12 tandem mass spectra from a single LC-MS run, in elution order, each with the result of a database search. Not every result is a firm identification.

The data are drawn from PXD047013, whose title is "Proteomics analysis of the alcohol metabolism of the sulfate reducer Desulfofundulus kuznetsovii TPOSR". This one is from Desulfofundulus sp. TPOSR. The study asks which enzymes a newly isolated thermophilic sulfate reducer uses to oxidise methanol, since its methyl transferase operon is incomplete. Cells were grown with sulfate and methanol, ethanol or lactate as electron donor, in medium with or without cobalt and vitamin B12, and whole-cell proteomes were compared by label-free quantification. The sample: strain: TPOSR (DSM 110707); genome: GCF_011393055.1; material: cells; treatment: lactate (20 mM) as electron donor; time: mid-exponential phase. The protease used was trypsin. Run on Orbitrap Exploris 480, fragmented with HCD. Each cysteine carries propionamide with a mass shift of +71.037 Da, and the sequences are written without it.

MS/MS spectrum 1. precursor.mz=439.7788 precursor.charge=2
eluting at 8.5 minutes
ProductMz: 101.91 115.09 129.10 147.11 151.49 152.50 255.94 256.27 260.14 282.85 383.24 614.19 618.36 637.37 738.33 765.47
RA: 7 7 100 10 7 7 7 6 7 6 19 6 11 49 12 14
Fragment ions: no ion series assigned
Best hit: unknown

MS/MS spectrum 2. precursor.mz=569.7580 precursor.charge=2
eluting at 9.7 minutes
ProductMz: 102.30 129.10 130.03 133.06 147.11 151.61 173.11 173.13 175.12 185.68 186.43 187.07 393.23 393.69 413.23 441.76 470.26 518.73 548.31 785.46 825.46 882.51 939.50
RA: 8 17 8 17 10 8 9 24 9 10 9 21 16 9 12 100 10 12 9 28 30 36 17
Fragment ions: no ion series assigned
Best hit: unknown

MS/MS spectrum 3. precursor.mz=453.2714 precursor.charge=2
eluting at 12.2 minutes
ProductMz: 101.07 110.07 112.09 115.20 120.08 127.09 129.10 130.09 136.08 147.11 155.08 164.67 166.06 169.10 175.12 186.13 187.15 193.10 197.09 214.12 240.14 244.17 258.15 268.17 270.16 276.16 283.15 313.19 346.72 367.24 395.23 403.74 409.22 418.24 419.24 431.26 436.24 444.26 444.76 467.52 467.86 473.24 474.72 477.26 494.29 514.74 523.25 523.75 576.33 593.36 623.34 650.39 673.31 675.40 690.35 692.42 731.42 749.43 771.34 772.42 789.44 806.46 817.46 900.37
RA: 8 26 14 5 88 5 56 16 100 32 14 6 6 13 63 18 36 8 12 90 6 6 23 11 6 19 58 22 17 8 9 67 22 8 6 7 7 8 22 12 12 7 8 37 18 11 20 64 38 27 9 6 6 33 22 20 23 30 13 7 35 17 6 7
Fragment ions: y1 +R = 175.12, y3 +YR = 494.29, y4 +V = 593.36, y5 +V = 692.42, y5^2 = 346.72, y6 +N = 806.46, y6^2 = 403.74, b2 +VN = 214.12, b3 +V = 313.19, b6 +VYR = 731.42, y3-NH3 = 477.26, y4-NH3 = 576.33, y6-NH3 = 789.44, b2-NH3 = 197.09, b4-NH3 = 395.23, a2 = 186.13, precursor-NH3^2 = 444.76, int(VYR) = 419.24, R-NH3 immonium = 112.09, Y immonium = 136.08
Best hit: VNVVYRR (moderate, 70%)

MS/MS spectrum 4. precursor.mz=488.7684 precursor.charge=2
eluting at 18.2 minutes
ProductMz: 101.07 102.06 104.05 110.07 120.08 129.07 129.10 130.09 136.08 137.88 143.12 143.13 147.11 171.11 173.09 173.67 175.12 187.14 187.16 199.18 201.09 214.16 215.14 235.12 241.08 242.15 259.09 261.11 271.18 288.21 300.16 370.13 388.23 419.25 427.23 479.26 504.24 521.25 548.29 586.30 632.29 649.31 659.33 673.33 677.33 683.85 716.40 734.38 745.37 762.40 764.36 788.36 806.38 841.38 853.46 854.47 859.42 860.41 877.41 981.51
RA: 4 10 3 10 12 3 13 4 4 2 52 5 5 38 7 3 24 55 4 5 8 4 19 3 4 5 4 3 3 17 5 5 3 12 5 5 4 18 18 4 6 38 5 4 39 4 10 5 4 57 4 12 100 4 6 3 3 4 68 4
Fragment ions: y1 +R = 175.12, y4 +MQS = 521.25, y5 +Q = 649.31, y6 +I = 762.40, b2 +TI = 215.14, y5-NH3 = 632.29, y6-NH3 = 745.37, a2 = 187.14, Q immonium = 101.07, M immonium = 104.05
Best hit: TIIQMQSR (moderate, 75%)

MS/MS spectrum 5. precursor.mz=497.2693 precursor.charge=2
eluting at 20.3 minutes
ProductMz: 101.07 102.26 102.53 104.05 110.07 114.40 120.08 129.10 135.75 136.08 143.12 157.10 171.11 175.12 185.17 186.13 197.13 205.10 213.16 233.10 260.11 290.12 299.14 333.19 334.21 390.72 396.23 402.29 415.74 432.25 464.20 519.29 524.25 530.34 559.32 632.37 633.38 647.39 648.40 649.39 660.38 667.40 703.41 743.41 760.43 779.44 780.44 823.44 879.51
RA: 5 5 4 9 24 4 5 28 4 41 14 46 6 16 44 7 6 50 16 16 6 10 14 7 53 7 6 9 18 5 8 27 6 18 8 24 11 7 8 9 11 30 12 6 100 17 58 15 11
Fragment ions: no ion series assigned
Best hit: no reliable match

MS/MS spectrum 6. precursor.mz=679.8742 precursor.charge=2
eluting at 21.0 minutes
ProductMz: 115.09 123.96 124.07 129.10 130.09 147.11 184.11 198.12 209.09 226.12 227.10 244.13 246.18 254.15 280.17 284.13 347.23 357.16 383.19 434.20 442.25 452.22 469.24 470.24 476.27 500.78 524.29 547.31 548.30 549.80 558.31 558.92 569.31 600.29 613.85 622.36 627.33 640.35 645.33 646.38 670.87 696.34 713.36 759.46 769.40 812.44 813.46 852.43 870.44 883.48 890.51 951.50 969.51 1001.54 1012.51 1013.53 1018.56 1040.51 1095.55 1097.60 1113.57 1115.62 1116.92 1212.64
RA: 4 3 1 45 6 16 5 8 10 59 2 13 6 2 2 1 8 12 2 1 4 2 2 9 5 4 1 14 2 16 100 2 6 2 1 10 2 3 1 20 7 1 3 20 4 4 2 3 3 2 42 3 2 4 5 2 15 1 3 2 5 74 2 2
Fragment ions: y1 +K = 147.11, y2 +V = 246.18, y3 +T = 347.23, y4 +E = 476.27, y5 +A = 547.31, y6 +V = 646.38, y7 +I = 759.46, y8 +M = 890.51, y9 +Q = 1018.56, b4 = 469.24, b5 +M = 600.29, b6 +I = 713.36, b7 +V = 812.44, b8 +A = 883.48, b8^2 = 442.25, b9 +E = 1012.51, b10 +T = 1113.57, b11 +V = 1212.64, y1-H2O = 129.10, y1-NH3 = 130.09, y9-NH3 = 1001.54, y9-H2O^2 = 500.78, b4-NH3 = 452.22, b6-NH3 = 696.34, b10-H2O = 1095.55, precursor-H2O^2 = 670.87
Best hit: GK(+42.01)P(+15.99)QMIVAETVK (strong, 95%)
Monoisotopic mass: 1357.7275 Da; Precursor mass error: +4.6 ppm

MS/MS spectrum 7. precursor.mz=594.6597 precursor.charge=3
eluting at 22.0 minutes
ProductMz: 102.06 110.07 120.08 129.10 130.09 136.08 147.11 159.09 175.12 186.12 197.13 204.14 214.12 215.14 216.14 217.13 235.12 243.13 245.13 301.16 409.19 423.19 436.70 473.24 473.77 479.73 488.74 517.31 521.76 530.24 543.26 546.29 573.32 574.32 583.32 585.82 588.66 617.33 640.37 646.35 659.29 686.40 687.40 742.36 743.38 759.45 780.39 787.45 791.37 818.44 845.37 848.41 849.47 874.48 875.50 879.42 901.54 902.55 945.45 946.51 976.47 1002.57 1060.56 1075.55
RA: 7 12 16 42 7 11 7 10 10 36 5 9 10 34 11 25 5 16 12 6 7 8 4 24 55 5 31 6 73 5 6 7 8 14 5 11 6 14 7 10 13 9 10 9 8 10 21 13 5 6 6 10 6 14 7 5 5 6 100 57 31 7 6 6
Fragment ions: y1 +K = 147.11, y5 = 546.29, y6 +A = 617.33, y7 +Y = 780.39, b6 = 640.37, b7 +F = 787.45, b8 +S = 874.48, b9 +K = 1002.57, b10^2 +Y = 583.32, b15^2 = 818.44, y1-NH3 = 130.09, b10-H2O^2 = 574.32, a2 = 129.10, precursor-H2O^3 = 588.66, E immonium = 102.06, F immonium = 120.08, Y immonium = 136.08
Best hit: VGDRVLFSKYAGNEVK (strong, 90%)
Monoisotopic mass: 1780.9472 Da; Precursor mass error: +5.7 ppm

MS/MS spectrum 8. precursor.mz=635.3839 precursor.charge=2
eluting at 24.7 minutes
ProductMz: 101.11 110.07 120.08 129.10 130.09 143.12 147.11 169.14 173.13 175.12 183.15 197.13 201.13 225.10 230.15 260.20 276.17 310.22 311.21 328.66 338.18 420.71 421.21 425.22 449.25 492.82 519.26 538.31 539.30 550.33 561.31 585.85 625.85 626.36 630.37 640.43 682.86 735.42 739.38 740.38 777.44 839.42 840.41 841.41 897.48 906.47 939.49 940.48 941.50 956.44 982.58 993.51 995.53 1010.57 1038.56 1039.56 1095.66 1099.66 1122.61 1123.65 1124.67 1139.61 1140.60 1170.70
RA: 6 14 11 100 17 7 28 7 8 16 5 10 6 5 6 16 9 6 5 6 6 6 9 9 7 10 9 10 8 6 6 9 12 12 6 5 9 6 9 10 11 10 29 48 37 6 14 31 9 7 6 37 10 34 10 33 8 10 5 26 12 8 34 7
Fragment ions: y1 +K = 147.11, y2 +L = 260.20, y8^2 = 492.82, y9 +D = 1099.66, y9^2 = 550.33, y10 +A = 1170.70, y10^2 = 585.85, b8 = 897.48, b8^2 = 449.25, b9 +I = 1010.57, b10 +L = 1123.65, y1-H2O = 129.10, y1-NH3 = 130.09, a2 = 143.12, a9 = 982.58, a10 = 1095.66, K immonium = 101.11
Best hit: VADNVRIEILK (strong, 90%)
Monoisotopic mass: 1268.7452 Da; Precursor mass error: +6.3 ppm

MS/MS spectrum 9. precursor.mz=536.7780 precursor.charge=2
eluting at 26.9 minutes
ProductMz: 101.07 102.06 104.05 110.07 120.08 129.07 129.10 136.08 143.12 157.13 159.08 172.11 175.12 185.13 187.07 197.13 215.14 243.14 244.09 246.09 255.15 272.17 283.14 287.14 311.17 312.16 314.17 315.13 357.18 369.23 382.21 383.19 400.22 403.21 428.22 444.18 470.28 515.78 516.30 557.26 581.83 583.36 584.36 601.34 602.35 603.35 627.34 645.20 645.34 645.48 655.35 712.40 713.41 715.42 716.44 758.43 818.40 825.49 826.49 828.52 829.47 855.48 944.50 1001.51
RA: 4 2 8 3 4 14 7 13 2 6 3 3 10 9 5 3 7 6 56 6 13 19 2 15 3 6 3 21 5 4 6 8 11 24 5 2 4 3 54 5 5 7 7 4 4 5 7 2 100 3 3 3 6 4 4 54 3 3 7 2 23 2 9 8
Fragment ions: no ion series assigned
Best hit: no confident match

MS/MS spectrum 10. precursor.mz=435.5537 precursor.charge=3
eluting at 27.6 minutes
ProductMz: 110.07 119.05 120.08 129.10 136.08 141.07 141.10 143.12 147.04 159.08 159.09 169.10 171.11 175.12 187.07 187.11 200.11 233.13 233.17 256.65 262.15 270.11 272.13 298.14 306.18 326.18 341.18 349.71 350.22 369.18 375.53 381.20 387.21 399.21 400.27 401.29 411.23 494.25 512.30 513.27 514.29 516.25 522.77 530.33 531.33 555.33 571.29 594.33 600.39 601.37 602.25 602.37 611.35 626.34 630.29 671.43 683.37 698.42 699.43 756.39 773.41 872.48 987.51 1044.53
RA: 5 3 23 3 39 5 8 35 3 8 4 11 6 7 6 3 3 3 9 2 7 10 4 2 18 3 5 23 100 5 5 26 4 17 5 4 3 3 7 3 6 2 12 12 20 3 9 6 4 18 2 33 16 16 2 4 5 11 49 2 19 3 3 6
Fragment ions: no ion series assigned
Best hit: no peptide assigned

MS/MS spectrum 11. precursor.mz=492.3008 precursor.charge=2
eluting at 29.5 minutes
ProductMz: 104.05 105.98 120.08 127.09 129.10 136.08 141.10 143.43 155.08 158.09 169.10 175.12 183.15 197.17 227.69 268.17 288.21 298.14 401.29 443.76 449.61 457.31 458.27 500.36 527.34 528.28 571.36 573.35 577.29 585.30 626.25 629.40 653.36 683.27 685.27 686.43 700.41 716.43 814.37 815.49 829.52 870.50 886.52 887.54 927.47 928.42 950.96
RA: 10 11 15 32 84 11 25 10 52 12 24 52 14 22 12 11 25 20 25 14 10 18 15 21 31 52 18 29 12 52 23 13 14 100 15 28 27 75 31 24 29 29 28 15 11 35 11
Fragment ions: y1 +R = 175.12, y2 +I = 288.21, y4 +LV = 500.36, y5 +E = 629.40, y6 +S = 716.43, y7 +I = 829.52, b2 +GP = 155.08, b3 +I = 268.17, y1-NH3 = 158.09, a2 = 127.09
Best hit: GPISELVIR (strong, 95%)
Monoisotopic mass: 982.5811 Da; Precursor mass error: +6.0 ppm

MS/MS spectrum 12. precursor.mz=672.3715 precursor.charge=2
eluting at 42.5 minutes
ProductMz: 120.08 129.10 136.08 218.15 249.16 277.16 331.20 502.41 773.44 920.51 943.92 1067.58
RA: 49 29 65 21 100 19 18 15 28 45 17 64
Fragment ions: y3 +SPK = 331.20, y7 = 773.44, y8 +F = 920.51, y9 +F = 1067.58, b2 +YI = 277.16, y1-H2O = 129.10, a2 = 249.16, F immonium = 120.08, Y immonium = 136.08
Best hit: YIFFETLVSPK (strong, 90%)
Monoisotopic mass: 1342.7173 Da; Precursor mass error: +8.3 ppm